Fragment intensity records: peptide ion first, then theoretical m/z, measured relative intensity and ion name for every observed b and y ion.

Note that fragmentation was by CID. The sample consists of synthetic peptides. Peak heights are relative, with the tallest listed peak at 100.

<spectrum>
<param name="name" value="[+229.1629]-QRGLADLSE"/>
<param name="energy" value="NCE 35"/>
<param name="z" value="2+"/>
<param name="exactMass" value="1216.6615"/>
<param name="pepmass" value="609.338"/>
<mz_values>235.092 342.721 358.229 378.240 435.753 492.295 514.330 535.811 755.473 870.500 983.584</mz_values>
<intensity_values>2 1 1 3 100 10 2 15 2 3 3</intensity_values>
<assignment>"y2" "b4^2+" "b1" "b5^2+" "b6^2+" "b7^2+" "b2" "b8^2+" "b5" "b6" "b7"</assignment>
</spectrum>

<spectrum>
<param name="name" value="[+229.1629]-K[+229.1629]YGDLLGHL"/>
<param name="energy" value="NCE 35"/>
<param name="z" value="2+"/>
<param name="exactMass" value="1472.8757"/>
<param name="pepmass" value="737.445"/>
<mz_values>269.161 326.182 439.266 444.235 461.774 518.316 552.350 574.858 587.428 603.368 667.377 671.898 724.399 750.491 807.513 887.462 922.540 1035.624 1148.708 1205.729</mz_values>
<intensity_values>6 8 4 2 41 17 19 27 17 46 2 100 3 3 2 7 51 11 24 30</intensity_values>
<assignment>"y2" "y3" "y4" "y8^2+" "b4^2+" "b5^2+" "y5" "b6^2+" "b1" "b7^2+" "y6" "b8^2+" "y7" "b2" "b3" "y8" "b4" "b5" "b6" "b7"</assignment>
</spectrum>

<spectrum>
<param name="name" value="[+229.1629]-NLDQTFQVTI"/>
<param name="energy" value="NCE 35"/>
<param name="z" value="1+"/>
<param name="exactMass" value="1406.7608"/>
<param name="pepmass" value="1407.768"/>
<mz_values>457.297 572.324 700.383 801.430 948.499 1076.557 1175.626 1276.673</mz_values>
<intensity_values>19 90 24 29 43 100 81 19</intensity_values>
<assignment>"b2" "b3" "b4" "b5" "b6" "b7" "b8" "b9"</assignment>
</spectrum>

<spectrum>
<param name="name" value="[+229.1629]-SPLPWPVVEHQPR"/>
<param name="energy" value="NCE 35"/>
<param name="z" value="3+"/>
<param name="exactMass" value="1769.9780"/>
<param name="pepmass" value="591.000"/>
<mz_values>175.119 269.148 272.172 317.202 383.204 400.230 432.738 481.264 527.339 537.289 574.304 622.830 624.392 666.332 686.385 727.899 750.414 765.400 798.940 810.471 864.469 961.521 1006.592 1234.703</mz_values>
<intensity_values>1 5 6 3 14 9 2 100 71 21 10 3 5 22 15 3 14 36 17 74 14 45 4 2</intensity_values>
<assignment>"y1" "y4^2+" "y2" "b1" "y6^2+" "y3" "y7^2+" "y8^2+" "b3" "y4" "y9^2+" "y10^2+" "b4" "y5" "b10^2+" "y12^2+" "b11^2+" "y6" "b12^2+" "b5" "y7" "y8" "b7" "b9"</assignment>
</spectrum>

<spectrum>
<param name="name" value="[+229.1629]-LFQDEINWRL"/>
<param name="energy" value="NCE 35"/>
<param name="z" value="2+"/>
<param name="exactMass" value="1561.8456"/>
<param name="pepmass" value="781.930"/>
<mz_values>343.254 473.243 474.282 490.323 537.272 588.325 618.381 701.409 716.383 733.408 830.452 862.451 945.479 975.535 1073.537 1089.578 1220.606 1275.657</mz_values>
<intensity_values>20 3 6 13 1 11 13 26 69 100 79 34 10 20 11 26 31 6</intensity_values>
<assignment>"b1" "y7^2+" "y3" "b2" "y8^2+" "y4" "b3" "y5" "b9^2+" "b4" "y6" "b5" "y7" "b6" "y8" "b7" "y9" "b8"</assignment>
</spectrum>

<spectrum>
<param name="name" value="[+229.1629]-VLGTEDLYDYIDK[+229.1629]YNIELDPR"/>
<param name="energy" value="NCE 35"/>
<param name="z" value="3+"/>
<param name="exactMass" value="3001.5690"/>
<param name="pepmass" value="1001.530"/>
<mz_values>500.283 688.890 729.434 844.461 884.478 957.545 1080.065 1137.578 1187.633 1235.636 1252.623 1337.676 1366.210 1626.810</mz_values>
<intensity_values>2 3 1 4 2 2 1 1 2 3 4 1 100 3</intensity_values>
<assignment>"y4" "y9^2+" "b5" "b6" "y12^2+" "b7" "y15^2+" "y16^2+" "b16^2+" "b9" "y18^2+" "y20^2+" "b19^2+" "b12"</assignment>
</spectrum>

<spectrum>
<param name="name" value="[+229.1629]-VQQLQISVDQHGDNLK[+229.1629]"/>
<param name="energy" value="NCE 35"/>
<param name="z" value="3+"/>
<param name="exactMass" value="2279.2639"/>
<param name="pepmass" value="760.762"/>
<mz_values>245.184 302.205 329.239 376.276 388.229 457.297 489.360 520.788 578.301 585.356 603.403 627.836 671.352 698.440 718.430 727.894 753.417 775.451 781.928 791.923 826.498 839.442 848.465 896.463 912.510 939.582 953.005 976.524 1026.615 1040.569 1125.683 1155.596 1240.710 1254.664 1341.696 1368.768 1454.780</mz_values>
<intensity_values>1 1 9 32 2 35 19 6 18 22 43 9 21 16 29 21 3 100 9 3 38 31 10 19 23 32 32 6 18 3 8 9 38 2 7 20 1</intensity_values>
<assignment>"y2^2+" "y3^2+" "b1" "y1" "y5^2+" "b2" "y2" "y7^2+" "y8^2+" "b3" "y3" "y9^2+" "y10^2+" "b4" "y4" "y11^2+" "b11^2+" "y5" "b12^2+" "y12^2+" "b5" "b13^2+" "y13^2+" "b14^2+" "y6" "b6" "b15^2+" "y15^2+" "b7" "y7" "b8" "y8" "b9" "y9" "y10" "b10" "y11"</assignment>
</spectrum>

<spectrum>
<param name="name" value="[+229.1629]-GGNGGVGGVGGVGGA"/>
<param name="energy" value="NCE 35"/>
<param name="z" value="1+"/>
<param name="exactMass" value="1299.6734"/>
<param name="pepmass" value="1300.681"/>
<mz_values>458.256 515.278 516.278 572.299 573.299 671.367 728.389 729.389 785.410 786.410 843.432 884.479 941.500 998.522 1014.496 1097.590 1154.612 1211.633</mz_values>
<intensity_values>19 16 12 47 47 58 30 42 60 100 5 53 26 40 16 44 14 7</intensity_values>
<assignment>"b3" "b4" "y7" "b5" "y8" "b6" "b7" "y10" "b8" "y11" "y12" "b9" "b10" "b11" "y14" "b12" "b13" "b14"</assignment>
</spectrum>

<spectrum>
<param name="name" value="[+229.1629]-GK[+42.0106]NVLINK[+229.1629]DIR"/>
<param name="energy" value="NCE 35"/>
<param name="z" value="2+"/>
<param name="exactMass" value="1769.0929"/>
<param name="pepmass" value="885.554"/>
<mz_values>287.192 288.203 403.230 457.297 505.813 571.340 600.387 657.409 670.409 684.442 742.462 760.488 783.493 798.498 874.531 896.577 987.615 1010.620 1100.699 1199.767 1313.810 1367.877 1482.904 1483.916 1595.989</mz_values>
<intensity_values>2 39 1 7 1 13 2 3 18 3 34 5 18 22 11 9 10 5 19 6 12 4 100 46 9</intensity_values>
<assignment>"b1" "y2" "y3" "b2" "b7^2+" "b3" "y8^2+" "y9^2+" "b4" "b8^2+" "y10^2+" "y4" "b5" "b10^2+" "y5" "b6" "y6" "b7" "y7" "y8" "y9" "b8" "b9" "y10" "b10"</assignment>
</spectrum>

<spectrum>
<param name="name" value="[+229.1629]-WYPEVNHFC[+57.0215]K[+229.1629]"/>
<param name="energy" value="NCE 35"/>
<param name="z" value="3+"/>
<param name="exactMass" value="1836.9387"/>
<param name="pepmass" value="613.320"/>
<mz_values>376.276 410.720 416.250 467.742 517.276 536.306 578.293 579.313 581.797 630.324 651.827 676.366 683.375 711.856 731.842 805.408 820.434 904.477 934.477 1018.520</mz_values>
<intensity_values>30 39 9 9 26 100 83 26 4 17 22 4 87 13 13 43 9 17 4 43</intensity_values>
<assignment>"y1" "y4^2+" "b1" "y5^2+" "y6^2+" "y2" "b7^2+" "b2" "y7^2+" "y8^2+" "b8^2+" "b3" "y3" "y9^2+" "b9^2+" "b4" "y4" "b5" "y5" "b6"</assignment>
</spectrum>